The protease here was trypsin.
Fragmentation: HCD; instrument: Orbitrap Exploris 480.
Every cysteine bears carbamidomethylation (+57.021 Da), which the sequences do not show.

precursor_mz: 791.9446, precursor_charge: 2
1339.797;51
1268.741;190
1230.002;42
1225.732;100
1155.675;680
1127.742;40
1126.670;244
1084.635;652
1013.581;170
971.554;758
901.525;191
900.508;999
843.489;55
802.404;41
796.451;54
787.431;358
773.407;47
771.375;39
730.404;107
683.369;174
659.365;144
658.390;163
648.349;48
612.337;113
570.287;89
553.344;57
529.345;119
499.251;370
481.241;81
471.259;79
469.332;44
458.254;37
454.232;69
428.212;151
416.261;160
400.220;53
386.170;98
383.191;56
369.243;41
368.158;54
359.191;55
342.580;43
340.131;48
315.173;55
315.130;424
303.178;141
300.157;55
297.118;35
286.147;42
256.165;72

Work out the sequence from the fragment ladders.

Since the precursor at m/z 791.9446 has charge 2+, its neutral mass is 1581.875 Da.

From a start of water plus a proton (19.018), the y ions read from the C-terminal end:
y2 303.178: +284.160 = possibly Q + R (order not shown)
y3 416.261: +113.083 = L/I
y4 529.345: +113.084 = L/I
y5 658.390: +129.045 = E
y6 787.431: +129.041 = E
y7 900.508: +113.077 = L/I
y8 971.554: +71.046 = A
y9 1084.635: +113.081 = L/I
y10 1155.675: +71.040 = A
y11 1268.741: +113.066 = L/I
y12 1339.797: +71.056 = A
From the final y ion to the full peptide (MH+): 243.08 = possibly D + Q, or E + N, or G + W (order not shown)

From a start of one proton (1.007), the b ions read from the N-terminal end:
b(n) 315.130: +314.123 = possibly Q + W (order not shown)
b(n) 428.212: +113.082 = L/I
b(n) 499.251: +71.039 = A
b(n) 612.337: +113.086 = L/I
b(n) 683.369: +71.032 = A
b(n) 796.451: +113.082 = L/I

These singly charged ions give only part of the sequence: <gap 243.08>ALALALEELL<gap 284.160>. L is written for L/I.

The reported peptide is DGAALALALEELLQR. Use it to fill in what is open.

The gap of 243.08 is DGA, calculated 243.086.
The gap of 284.160 is QR, calculated 284.160.
Calculated mass 1581.873 Da; observed 1581.875 Da.

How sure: 99%
Assignments: 303.178 -> y2 +QR | 416.261 -> y3 +L | 529.345 -> y4 +L | 658.390 -> y5 +E | 787.431 -> y6 +E | 900.508 -> y7 +L | 971.554 -> y8 +A | 1084.635 -> y9 +L | 1155.675 -> y10 +A | 1268.741 -> y11 +L | 1339.797 -> y12 +A | 315.130 -> b4 | 428.212 -> b5 +L | 499.251 -> b6 +A | 612.337 -> b7 +L | 683.369 -> b8 +A | 796.451 -> b9 +L | 286.147 -> y2-NH3 | 297.118 -> b4-H2O | 481.241 -> b6-H2O | 400.220 -> a5 | 471.259 -> a6 | 256.165 -> AAL internal